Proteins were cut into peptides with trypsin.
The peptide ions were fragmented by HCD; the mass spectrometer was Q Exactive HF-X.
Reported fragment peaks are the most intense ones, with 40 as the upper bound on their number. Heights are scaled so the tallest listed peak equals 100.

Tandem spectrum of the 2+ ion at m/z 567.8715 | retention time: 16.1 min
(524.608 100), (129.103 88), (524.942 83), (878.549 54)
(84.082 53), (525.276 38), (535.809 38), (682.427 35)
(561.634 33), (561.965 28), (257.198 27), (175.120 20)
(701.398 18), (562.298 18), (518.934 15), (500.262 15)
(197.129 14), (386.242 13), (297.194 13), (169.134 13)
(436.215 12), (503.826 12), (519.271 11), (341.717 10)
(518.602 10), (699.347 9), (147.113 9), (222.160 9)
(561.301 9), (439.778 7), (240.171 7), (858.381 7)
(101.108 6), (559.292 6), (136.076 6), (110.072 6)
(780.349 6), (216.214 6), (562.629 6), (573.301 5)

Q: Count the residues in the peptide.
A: Number of residues: 11.

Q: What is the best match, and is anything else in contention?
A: {"KKPVPAKPAAK": 0.99}

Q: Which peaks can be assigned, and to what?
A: imm K-NH3 at 84.082 | a1 at 101.108 | y1-H2O at 129.103 | y1 at 147.113 | b2-NH3 at 240.171 | b2 at 257.198 | PAK internal at 297.194 | y7++ at 341.717 | y4 at 386.242 | y9++ at 439.778 | y10++ at 503.826 | y7 at 682.427 | y9 at 878.549

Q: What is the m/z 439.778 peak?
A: m/z 439.778: y9++, the last 9 residues (PVPAKPAAK), charge 2+.